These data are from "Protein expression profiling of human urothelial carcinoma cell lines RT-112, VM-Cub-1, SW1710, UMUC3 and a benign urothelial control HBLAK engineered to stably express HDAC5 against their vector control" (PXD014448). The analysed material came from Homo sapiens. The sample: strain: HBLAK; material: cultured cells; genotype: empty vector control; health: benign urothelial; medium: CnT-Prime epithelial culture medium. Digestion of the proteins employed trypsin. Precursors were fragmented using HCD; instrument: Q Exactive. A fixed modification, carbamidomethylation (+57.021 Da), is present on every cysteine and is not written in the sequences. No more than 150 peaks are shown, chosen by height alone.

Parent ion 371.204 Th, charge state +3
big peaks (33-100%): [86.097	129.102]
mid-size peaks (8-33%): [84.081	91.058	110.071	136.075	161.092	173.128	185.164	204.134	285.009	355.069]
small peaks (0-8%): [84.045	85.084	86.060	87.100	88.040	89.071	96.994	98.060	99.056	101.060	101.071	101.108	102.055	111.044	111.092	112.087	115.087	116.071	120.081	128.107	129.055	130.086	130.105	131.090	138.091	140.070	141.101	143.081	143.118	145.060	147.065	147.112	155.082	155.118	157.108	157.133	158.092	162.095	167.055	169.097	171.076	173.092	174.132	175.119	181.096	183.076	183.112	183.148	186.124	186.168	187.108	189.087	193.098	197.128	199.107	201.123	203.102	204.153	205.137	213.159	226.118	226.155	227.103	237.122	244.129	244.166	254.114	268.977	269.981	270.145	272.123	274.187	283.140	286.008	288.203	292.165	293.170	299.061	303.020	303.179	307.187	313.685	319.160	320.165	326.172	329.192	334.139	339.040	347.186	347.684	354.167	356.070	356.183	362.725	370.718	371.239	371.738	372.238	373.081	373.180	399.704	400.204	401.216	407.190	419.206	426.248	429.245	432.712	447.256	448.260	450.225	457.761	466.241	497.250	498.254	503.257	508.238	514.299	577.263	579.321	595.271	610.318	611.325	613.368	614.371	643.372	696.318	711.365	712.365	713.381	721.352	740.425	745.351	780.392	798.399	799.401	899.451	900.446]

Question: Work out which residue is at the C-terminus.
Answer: K, lysine.

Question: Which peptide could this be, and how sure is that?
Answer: {"IVTSTYKDGK": 0.99}

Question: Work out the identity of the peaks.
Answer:
- imm. K-NH3, 84.08
- imm. K-NH3 M+1, 85.08
- imm. L/I, 86.10
- imm. L/I M+1, 87.10
- imm. D, 88.04
- imm. K, 101.11
- y1-H2O, 129.10
- y1-NH3, 130.09
- y1-H2O M+1, 130.11
- y1-NH3 M+1, 131.09
- imm. Y, 136.08
- y1, 147.11
- TS-CO internal, 161.09
- TS-CO internal M+1, 162.10
- TS-H2O internal, 171.08
- VT-CO internal, 173.13
- VT-CO internal M+1, 174.13
- VT-H2O internal, 183.11
- a2, 185.16
- y2-H2O, 186.12
- a2 M+1, 186.17
- y2-NH3, 187.11
- TS internal, 189.09
- VT internal, 201.12
- y2, 204.13
- y2 M+1, 205.14
- b2, 213.16
- KD internal, 244.13
- YK internal, 292.17
- YK internal M+1, 293.17
- y3, 319.16
- y3 M+1, 320.17
- y6²⁺, 356.18
- y7²⁺, 399.70
- y7²⁺ M+1, 400.20
- YKD internal, 407.19
- y4-H2O, 429.25
- y4, 447.26
- y4 M+1, 448.26
- y8²⁺, 450.23
- TYKD internal, 508.24
- y5, 610.32
- y5 M+1, 611.33
- y6, 711.37
- y6 M+1, 712.37
- y7-H2O, 780.39
- y7, 798.40
- y7 M+1, 799.40
- y8, 899.45

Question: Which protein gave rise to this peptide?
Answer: Cathepsin Z (CTSZ, Q9UBR2), residues 275 to 284.

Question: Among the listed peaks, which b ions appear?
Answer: b2.